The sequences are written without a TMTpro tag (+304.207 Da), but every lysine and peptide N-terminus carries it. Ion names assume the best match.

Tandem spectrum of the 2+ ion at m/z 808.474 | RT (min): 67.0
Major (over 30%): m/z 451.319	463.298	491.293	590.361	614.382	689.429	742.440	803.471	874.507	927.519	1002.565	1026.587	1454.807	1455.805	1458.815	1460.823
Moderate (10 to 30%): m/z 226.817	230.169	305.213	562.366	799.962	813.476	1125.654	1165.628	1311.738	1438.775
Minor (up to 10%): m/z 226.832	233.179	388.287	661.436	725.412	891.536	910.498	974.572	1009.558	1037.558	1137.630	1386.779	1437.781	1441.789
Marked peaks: 451.319 -> y1 +K, 614.382 -> y2 +Y, 742.440 -> y3 +Q, 813.476 -> y4 +A, 927.519 -> y5 +N, 1026.587 -> y6 +V, 1125.654 -> y7 +V, 491.293 -> b1 +W, 590.361 -> b2 +V, 689.429 -> b3 +V, 803.471 -> b4 +N, 874.507 -> b5 +A, 1002.565 -> b6 +Q, 1165.628 -> b7 +Y, 725.412 -> y3-NH3, 910.498 -> y5-NH3, 1009.558 -> y6-NH3, 463.298 -> a1, 562.366 -> a2, 661.436 -> a3, 974.572 -> a6, 1137.630 -> a7, 799.962 -> precursor-NH3²⁺, 305.213 -> cleaved tag
Candidate: WVVNAQYK
How sure: secure, 99%
Share of listed intensity explained: 69%
Bonds covered: 7 of 7
Protein: Fused isobutyryl-CoA mutase (icmF, Q6MLZ8)
Protein's organism: Bdellovibrio bacteriovorus
Order not shown by the fragments: none

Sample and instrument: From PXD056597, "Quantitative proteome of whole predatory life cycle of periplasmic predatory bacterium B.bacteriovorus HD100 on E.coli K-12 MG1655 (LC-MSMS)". Biological source: Bdellovibrio bacteriovorus HD100. The sample: strain: HD100 and K-12 MG1655; material: cell pellet; genotype: wild type; medium: Ca/HEPES buffer. The protease here was trypsin. Run on Orbitrap Fusion Lumos.